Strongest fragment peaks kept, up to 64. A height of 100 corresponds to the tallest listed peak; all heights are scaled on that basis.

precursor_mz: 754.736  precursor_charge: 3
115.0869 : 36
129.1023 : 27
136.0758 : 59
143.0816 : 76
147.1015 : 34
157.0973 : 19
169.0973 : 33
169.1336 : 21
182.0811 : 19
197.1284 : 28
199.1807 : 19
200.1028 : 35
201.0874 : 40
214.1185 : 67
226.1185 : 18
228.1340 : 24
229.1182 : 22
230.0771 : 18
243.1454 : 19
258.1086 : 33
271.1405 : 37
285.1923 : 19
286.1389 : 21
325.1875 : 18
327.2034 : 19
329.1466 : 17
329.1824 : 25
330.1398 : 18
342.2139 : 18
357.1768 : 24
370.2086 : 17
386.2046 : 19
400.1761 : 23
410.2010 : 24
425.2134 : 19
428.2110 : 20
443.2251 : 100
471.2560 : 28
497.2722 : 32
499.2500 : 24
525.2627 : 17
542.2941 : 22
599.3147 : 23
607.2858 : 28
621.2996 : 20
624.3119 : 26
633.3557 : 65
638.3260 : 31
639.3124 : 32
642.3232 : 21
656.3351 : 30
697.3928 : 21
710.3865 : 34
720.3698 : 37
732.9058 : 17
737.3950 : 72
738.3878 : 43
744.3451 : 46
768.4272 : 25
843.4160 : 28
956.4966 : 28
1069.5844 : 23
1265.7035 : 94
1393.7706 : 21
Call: AAAEGVEVAAGAPVLLVHC(cam)ATQK 99%
Cleavages seen: 12 of 22; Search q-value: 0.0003; From protein: Uncharacterized protein (CHLRE_13g564400v5, A8HRH3); Protein positions: 212-234; Species: Chlamydomonas reinhardtii
Explained peaks: 115.09: a2; 129.10: y1-H2O; 143.08: b2; 200.10: int(AAG); 214.12: b3; 226.12: int(GAP); 258.11: int(AEG); 271.14: int(AAGA); 286.14: int(EGV); 325.19: int(GAPV); 329.15: int(AAEG); 357.18: int(AEGV); 471.26: a6; 499.25: b6; 607.29: y5; 633.36: y11^2+; 697.39: y13^2+; 732.91: y14^2+; 744.35: y6; 768.43: y15^2+; 843.42: y7; 956.50: y8; 1069.58: y9; 1265.70: y11; 1393.77: y13

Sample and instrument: The sample was prepared from Chlamydomonas reinhardtii. Experimental condition: strain: 21gr (CC-1690, mt+); genotype: wild type; material: cilia. Cleaved with trypsin. Peptides were fragmented with HCD and the spectra were recorded on Q Exactive HF.